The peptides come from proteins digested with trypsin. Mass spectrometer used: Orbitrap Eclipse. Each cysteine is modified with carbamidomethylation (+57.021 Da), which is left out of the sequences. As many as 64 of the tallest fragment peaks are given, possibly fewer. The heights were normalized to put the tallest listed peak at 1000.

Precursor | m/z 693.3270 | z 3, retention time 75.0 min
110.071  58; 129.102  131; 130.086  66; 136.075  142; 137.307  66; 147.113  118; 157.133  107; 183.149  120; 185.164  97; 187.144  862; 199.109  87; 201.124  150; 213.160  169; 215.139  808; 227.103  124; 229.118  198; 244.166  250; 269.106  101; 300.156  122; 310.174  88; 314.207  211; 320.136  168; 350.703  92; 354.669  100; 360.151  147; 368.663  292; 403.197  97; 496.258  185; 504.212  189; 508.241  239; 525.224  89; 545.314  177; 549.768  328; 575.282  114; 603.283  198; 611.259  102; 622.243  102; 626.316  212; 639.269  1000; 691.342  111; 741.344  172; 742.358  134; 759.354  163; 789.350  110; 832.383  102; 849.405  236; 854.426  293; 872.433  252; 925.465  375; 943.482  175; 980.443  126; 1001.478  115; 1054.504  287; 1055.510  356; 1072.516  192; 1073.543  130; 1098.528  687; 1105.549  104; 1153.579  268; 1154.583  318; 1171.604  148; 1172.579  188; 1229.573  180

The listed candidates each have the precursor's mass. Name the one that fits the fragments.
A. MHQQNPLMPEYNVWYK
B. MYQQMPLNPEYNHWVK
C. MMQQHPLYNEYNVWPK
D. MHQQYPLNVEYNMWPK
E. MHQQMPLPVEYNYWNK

Answer: A
Counting the matched b and y ions gives 15 for A, 2 for B, 2 for C, 5 for D and 3 for E.

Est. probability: 99%
Identified fragments: y1 147.113 | y2 310.174 | y3 496.258 | y6 872.433 | y7 1001.478 | y8 1098.528 | y8++ 549.768 | y9 1229.573 | b2 269.106 | b4 525.224 | b5 639.269 | b5++ 320.136 | b6++ 368.663 | b7 849.405 | b8 980.443 | y1-H2O 129.102 | y1-NH3 130.086 | b5-NH3 622.243 | b6-NH3++ 360.151 | b7-NH3 832.383 | int PEYN 504.212 | immonium H 110.071 | immonium Y 136.075